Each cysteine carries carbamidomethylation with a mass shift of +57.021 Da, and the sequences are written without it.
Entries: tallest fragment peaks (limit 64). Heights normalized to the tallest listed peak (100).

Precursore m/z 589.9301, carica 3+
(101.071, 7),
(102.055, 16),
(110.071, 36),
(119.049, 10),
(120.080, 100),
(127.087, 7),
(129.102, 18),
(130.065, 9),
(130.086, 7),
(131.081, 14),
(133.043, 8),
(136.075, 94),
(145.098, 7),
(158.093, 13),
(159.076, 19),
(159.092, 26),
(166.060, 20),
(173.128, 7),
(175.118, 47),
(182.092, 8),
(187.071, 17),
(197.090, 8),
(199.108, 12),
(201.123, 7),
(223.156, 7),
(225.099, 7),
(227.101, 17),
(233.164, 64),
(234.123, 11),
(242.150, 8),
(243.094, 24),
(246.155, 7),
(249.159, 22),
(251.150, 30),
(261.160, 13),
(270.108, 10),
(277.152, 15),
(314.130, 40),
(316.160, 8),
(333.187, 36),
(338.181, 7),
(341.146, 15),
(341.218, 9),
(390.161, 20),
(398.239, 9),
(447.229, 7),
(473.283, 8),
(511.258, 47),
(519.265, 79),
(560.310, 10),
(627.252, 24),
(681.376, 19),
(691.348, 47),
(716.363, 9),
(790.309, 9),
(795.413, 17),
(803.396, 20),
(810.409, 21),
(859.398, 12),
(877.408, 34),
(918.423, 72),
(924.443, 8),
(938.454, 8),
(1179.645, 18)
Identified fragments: y(1) = 175.118, y(2) = 246.155, y(3) = 333.187, y(4) = 519.265, y(6) = 691.348, y(8) = 877.408, b(2) = 251.150, b(3) = 338.181, b(5) = 627.252, b(5)^2 = 314.130, b(6) = 790.309, y(1)-NH3 = 158.093, y(3)-NH3 = 316.160, y(8)-H2O = 859.398, a(2) = 223.156, internal TG-CO = 131.081, internal TG = 159.076, internal GE = 187.071, internal HS = 225.099, immonium E = 102.055, immonium H = 110.071, immonium C(cam) = 133.043, immonium Y = 136.075, immonium W = 159.092
Ranking: {"IHSECYTGETAWSAR": "confident"}
Modifications: only the fixed ones; Chemical formula: C75H110N22O26S; Calculated mass: 1766.7682 Da; Mass error: +0.1 ppm; Explained intensity: 47%; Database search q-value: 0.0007; From protein: GTP cyclohydrolase II (DASC09_020390, A0AAV5QJB8); Measured neutral mass: 1766.768 Da

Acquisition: Sampled organism(s): Saccharomycopsis capsularis. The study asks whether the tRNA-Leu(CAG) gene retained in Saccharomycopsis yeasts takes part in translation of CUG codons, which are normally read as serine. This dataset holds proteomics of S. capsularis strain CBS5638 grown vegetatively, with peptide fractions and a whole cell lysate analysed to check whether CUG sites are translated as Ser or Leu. Recorded for this sample: strain: CBS5638; material: cells; time: 3 days (vegetative growth); medium: YPD agar. Proteolysis was carried out with trypsin. The peptides were measured on Q Exactive. Processing: isotope clusters collapsed and converted to charge 1; other peaks left as measured.